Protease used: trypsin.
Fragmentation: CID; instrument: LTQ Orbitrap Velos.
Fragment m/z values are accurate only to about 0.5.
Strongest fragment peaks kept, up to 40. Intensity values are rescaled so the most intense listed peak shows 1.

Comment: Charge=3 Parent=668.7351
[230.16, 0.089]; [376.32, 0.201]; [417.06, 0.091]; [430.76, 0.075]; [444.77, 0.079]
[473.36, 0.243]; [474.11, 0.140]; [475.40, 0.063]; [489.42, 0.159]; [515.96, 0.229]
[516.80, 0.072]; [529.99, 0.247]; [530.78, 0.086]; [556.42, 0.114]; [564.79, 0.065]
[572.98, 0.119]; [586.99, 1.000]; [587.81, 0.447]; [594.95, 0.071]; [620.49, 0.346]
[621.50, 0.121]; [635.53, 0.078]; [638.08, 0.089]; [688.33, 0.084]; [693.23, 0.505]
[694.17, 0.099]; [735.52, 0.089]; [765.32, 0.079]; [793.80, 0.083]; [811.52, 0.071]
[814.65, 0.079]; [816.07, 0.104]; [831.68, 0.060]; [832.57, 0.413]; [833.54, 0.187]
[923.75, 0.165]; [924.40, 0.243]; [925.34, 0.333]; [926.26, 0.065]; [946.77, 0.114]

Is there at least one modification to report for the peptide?
Yep: a TMT 6/10/11-plex tag on the N-terminus, a TMT 6/10/11-plex tag on K2 and a TMT 6/10/11-plex tag on K12.

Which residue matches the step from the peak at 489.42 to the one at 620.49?
For a gap of 131.07, the match is methionine (M), with residue mass 131.04.

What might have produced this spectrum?
(tmt)-LK(tmt)GMGINPDMLK(tmt)
Chance of being right: 99%

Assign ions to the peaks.
376.32 y_1; 417.06 y_5++; 444.77 b_4++; 473.36 b_5++; 489.42 y_2; 529.99 b_6++; 586.99 b_7++; 620.49 y_3; 621.50 y_3 M+1; 635.53 b_8++; 693.23 b_9++; 735.52 y_4; 814.65 y_5-H2O; 831.68 y_11++; 832.57 y_5; 833.54 y_5 M+1

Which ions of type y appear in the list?
y1, y2, y3, y4, y5 and y11.